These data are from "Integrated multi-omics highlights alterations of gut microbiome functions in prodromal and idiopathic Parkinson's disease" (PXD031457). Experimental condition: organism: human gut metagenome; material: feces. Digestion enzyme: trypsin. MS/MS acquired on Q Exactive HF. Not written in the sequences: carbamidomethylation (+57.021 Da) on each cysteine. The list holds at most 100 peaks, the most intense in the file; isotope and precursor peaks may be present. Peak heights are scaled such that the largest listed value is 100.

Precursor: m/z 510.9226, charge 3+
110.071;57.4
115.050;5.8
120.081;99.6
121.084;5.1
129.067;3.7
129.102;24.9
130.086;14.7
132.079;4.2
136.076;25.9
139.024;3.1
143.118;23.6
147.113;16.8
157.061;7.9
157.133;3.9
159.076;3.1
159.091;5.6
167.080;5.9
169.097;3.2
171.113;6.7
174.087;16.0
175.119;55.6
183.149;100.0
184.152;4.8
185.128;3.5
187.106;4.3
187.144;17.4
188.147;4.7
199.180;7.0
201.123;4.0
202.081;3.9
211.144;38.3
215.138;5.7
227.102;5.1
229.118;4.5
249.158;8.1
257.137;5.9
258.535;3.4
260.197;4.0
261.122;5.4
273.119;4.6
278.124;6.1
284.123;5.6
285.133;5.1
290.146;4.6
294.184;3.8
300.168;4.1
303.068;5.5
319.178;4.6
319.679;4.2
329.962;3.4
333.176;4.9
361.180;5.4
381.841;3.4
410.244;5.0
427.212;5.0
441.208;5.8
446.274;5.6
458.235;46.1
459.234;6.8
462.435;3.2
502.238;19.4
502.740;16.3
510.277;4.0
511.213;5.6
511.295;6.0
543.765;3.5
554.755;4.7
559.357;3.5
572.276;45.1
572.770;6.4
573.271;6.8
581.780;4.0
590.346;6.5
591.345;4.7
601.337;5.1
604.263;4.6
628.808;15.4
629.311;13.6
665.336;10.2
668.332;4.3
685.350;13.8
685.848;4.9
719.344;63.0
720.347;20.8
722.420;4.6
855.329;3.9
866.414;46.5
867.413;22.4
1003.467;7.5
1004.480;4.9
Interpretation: PLIGM(+15.99)HFFNPADR (confidence 99%)
Modified residues: oxidation on M5
Elemental formula: C70H103N19O18S
Precursor mass error: +0.7 ppm
Bond coverage: 10 of 12
Observed mass: 1529.746 Da
Fragment annotation: 110.071 -> H immonium, 120.081 -> F immonium, 121.084 -> F immonium isotope, 143.118 -> internal IG-28, 169.097 -> internal PA, 171.113 -> internal IG, 175.119 -> y1, 183.149 -> a2, 184.152 -> a2 isotope, 211.144 -> b2, 257.137 -> internal HF-28, 273.119 -> y2-17, 278.124 -> y5-17^2, 284.123 -> internal PAD, 285.133 -> internal HF, 290.146 -> y2, 333.176 -> b6^2, 361.180 -> y3, 441.208 -> y4-17, 458.235 -> y4, 459.234 -> y4 isotope, 502.238 -> y8^2, 502.740 -> y8^2 isotope, 572.276 -> y5, 604.263 -> y10^2, 665.336 -> b6, 719.344 -> y6, 720.347 -> y6 isotope, 866.414 -> y7, 867.413 -> y7 isotope, 1003.467 -> y8